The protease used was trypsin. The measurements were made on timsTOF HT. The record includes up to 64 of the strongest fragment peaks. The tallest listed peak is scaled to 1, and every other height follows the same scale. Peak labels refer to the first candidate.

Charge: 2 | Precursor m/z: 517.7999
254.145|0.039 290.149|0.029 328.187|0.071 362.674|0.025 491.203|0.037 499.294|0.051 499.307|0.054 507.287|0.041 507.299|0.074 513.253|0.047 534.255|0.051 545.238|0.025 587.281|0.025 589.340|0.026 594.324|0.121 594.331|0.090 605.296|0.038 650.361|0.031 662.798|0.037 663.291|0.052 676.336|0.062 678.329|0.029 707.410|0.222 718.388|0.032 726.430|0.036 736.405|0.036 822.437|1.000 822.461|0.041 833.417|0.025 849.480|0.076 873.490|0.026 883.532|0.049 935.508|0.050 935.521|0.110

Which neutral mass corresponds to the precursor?
Mass (neutral) 1033.585 Da, computed as (m/z − 1.00728) × 2.

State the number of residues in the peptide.
Residues: 10.

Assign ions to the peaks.
594.324 (y6), 707.410 (y7 +L), 822.437 (y8 +D), 935.521 (y9 +I), 328.187 (b3 +VID), 290.149 (int FAA)

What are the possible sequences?
VIDLSFAAAK (almost certain)

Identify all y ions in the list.
y6, y7, y8 and y9.